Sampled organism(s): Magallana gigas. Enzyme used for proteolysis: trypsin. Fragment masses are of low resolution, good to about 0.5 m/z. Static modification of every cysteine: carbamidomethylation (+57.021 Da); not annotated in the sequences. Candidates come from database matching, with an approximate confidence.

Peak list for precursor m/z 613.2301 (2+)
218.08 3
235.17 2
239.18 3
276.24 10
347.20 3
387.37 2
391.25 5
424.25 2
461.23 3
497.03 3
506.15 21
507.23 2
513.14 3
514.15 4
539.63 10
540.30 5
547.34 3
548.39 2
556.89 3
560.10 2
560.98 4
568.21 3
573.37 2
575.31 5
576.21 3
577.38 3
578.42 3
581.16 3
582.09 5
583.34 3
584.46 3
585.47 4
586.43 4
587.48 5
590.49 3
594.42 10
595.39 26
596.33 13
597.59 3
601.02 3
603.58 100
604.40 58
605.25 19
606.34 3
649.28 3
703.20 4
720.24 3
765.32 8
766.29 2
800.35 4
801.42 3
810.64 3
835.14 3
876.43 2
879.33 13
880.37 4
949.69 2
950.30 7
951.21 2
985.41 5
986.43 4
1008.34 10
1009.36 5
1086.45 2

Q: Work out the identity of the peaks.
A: 276.24: y2+ +TR; 391.25: y3+ +D; 506.15: y4+ +D; 605.25: y5+ +V; 765.32: y6+ +C; 879.33: y7+ +N; 1008.34: y8+ +E; 218.08: b2+ +GC; 347.20: b3+ +E; 461.23: b4+ +N; 720.24: b6+ +CV; 950.30: b8+ +DD; 703.20: b6-NH3+; 507.23: y4+ 13C; 606.34: y5+ 13C; 766.29: y6+ 13C; 880.37: y7+ 13C; 951.21: b8+ 13C; 1009.36: y8+ 13C

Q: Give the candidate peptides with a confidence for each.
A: GCENCVDDTR (confidence 99%)

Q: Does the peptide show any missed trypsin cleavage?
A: Missed sites: 0.

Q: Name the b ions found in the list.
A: b2, b3, b4, b6 and b8.

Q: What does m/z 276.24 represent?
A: The ion y2+ gives the peak at m/z 276.24; it corresponds to the last 2 residues (TR), charge 1+.

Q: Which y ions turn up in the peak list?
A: y2, y3, y4, y5, y6, y7 and y8.